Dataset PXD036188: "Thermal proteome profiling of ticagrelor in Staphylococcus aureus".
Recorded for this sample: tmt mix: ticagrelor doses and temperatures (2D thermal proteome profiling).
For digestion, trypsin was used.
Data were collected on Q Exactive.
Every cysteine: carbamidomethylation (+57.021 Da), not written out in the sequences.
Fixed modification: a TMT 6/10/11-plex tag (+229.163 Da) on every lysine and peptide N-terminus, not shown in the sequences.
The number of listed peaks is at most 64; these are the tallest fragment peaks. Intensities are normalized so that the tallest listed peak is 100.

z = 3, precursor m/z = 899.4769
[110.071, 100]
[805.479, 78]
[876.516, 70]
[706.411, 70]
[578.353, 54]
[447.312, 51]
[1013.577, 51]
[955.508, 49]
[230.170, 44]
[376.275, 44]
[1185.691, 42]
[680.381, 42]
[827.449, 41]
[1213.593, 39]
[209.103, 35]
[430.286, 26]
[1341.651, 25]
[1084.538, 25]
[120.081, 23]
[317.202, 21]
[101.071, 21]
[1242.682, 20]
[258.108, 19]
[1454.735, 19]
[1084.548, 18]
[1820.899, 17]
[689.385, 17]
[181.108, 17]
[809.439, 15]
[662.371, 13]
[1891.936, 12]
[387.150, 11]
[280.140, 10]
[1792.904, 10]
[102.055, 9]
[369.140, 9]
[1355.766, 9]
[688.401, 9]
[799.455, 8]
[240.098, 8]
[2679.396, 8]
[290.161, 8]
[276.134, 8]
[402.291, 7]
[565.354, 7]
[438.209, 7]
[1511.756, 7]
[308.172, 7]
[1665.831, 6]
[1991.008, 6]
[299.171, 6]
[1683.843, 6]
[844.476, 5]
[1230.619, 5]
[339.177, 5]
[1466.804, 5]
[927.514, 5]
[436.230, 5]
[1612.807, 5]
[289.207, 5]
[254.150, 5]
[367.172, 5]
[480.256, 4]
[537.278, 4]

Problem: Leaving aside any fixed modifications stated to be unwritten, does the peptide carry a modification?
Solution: No.

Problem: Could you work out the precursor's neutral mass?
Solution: Mass (neutral) 2695.409 Da, computed as (m/z − 1.00728) × 3.

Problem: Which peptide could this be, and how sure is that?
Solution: SLYSFQEEQLGTAHAVQMAK
Estimated confidence: almost certain
Other possibilities: -

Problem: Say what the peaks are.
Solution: immonium Q 101.071; immonium E 102.055; immonium H 110.071; immonium F 120.081; int(AH-CO) 181.108; int(AH) 209.103; tag ion 230.170; int(QE-H2O) 240.098; int(QE) 258.108; int(FQ) 276.134; int(AHA) 280.140; a1 289.207; int(QLG) 299.171; int(HAV) 308.172; b1 317.202; int(GTAH) 367.172; int(QEE-H2O) 369.140; y1 376.275; int(QEE) 387.150; a2 402.291; b2 430.286; int(HAVQ) 436.230; y2 447.312; a3 565.354; y3 578.353; b4-H2O 662.371; b4 680.381; y4-H2O 688.401; y4-NH3 689.385; y4 706.411; a5 799.455; y5 805.479; b5-H2O 809.439; b5 827.449; y6 876.516; a6 927.514; b6 955.508; y7 1013.577; b7 1084.548; b8 1213.593; y10 1242.682; b9 1341.651; y11 1355.766; b10 1454.735; y12-NH3 1466.804; b11 1511.756; b12 1612.807; b13-H2O 1665.831; b13 1683.843; a14 1792.904; b14 1820.899; b15 1891.936; b16 1991.008

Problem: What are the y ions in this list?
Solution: y1, y2, y3, y4, y5, y6, y7, y10 and y11.

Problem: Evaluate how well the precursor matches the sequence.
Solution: With a calculated m/z of 899.4755, the error comes to +1.6 ppm.

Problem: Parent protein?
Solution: Bifunctional protein GlmU (glmU, A0AB74E7P4), residues 67 to 86; number of other genes with the same peptide: 3.